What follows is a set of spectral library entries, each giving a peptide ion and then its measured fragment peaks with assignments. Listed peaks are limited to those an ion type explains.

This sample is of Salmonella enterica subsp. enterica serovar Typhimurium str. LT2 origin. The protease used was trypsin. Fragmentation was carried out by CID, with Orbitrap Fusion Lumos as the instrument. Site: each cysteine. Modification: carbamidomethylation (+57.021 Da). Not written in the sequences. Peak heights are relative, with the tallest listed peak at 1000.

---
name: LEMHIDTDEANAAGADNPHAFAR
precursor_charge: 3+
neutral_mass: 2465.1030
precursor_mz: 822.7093
Mz: [301.164,349.690,393.224,406.712,464.225,464.262,483.238,511.233,528.254,563.773,578.253,596.322,599.291,601.321,624.317,626.267,635.274,656.313,661.788,662.285,670.793,691.832,697.306,697.802,698.319,698.373,706.311,734.823,739.344,741.999,756.352,812.416,813.866,840.392,864.390,884.875,912.898,913.392,921.903,927.443,955.418,969.936,978.445,993.420,998.480,1001.931,1037.451,1046.975,1055.501,1084.461,1110.984,1126.538,1146.502,1155.498,1197.575,1269.542,1340.578,1411.616,1654.702]
y: [89,124,170,89,51,284,74,176,190,188,57,84,93,113,324,63,227,91,68,73,430,83,59,65,305,639,80,86,134,516,128,274,51,54,163,62,52,147,722,431,170,92,501,64,186,151,173,156,1000,149,158,443,102,177,83,89,148,131,85]
label: ["y5²⁺","y6²⁺","y3","y7²⁺","y8²⁺","y4","a4","b4","y10²⁺","y11²⁺","b10²⁺","a5","y12²⁺","y5","b5","b11-H2O²⁺","b11²⁺","y13²⁺","b12-H2O²⁺","b12-NH3²⁺","b12²⁺","y14²⁺","b13-H2O²⁺","b13-NH3²⁺","y20³⁺","y6","b13²⁺","b14²⁺","b6","y21³⁺","y15²⁺","y7","y16²⁺","b7","y17²⁺","b17²⁺","y18-H2O²⁺","y18-NH3²⁺","y18²⁺","y8","b8","y19-NH3²⁺","y19²⁺","b19-NH3²⁺","y9","b19²⁺","b20²⁺","y20²⁺","y10","b9","b21²⁺","y11","b22²⁺","b10","y12","b11","b12","b13","b16"]
Confidence: 0.99

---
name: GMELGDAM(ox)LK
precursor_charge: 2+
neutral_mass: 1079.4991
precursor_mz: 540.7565
Mz: [161.074,189.069,260.197,318.112,334.107,403.201,407.232,431.196,437.721,446.726,447.191,478.269,488.218,508.758,512.246,531.752,593.296,603.245,650.318,763.401,821.317,892.444,934.401]
y: [56,42,66,250,129,67,56,425,120,217,230,97,90,197,49,331,138,62,1000,423,89,245,178]
label: ["a2","b2","y2","b3","internal-DAM(ox)","a4","y3","b4","y8-H2O²⁺","y8²⁺","internal-DAM(ox)L","y4","b5","precursor-CH4SO²⁺","y9²⁺","precursor-H2O²⁺","y5","b6","y6","y7","b8","y8","b9"]
Confidence: 0.99

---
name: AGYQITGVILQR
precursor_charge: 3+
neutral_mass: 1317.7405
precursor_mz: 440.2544
Mz: [208.634,256.663,265.177,286.151,292.129,303.178,314.711,343.222,371.229,393.746,398.251,399.235,416.262,420.188,434.251,450.288,512.320,514.317,516.246,529.346,533.272,586.844,587.345,595.849,615.354,616.309,624.359,628.414,634.320,673.331,685.436,691.341,772.399,773.387,786.483,790.410,903.493]
y: [34,18,471,19,15,424,64,99,13,145,11,19,1000,85,25,73,14,17,10,695,139,13,13,21,12,17,12,30,98,15,136,259,26,22,12,684,165]
label: ["y3²⁺","y4-NH3²⁺","y4²⁺","y2-NH3","b3","y2","y5²⁺","y6²⁺","internal-ITGV","y7²⁺","y3-H2O","y3-NH3","y3","b4","precursor-H2O³⁺","y8²⁺","y4-NH3","y9²⁺","b5-NH3","y4","b5","y10-H2O²⁺","y10-H2O²⁺ M+1","y10²⁺","y11-H2O²⁺","b6-H2O","y11²⁺","y5","b6","b7-H2O","y6","b7","b8-H2O","b8-NH3","y7","b8","b9"]
Confidence: 0.99

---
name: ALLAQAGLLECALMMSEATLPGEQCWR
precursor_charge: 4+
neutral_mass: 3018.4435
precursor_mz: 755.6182
Mz: [466.706,497.308,521.229,523.248,568.345,573.772,609.290,649.287,673.812,717.328,738.451,782.848,835.352,848.367,851.535,904.910,932.404,940.430,980.579,1020.443,1211.644,1324.728,1455.771]
y: [854,47,55,91,45,59,88,62,122,197,111,223,70,242,70,92,1000,40,51,36,117,66,27]
label: ["y7²⁺","b5","y3","y8²⁺","b6","y9²⁺","y10²⁺","y4","y11²⁺","y12²⁺","b8","y13²⁺","y6","y14²⁺","b9","y15²⁺","y7","y16²⁺","b10","y17²⁺","b12","b13","b14"]
Confidence: 0.99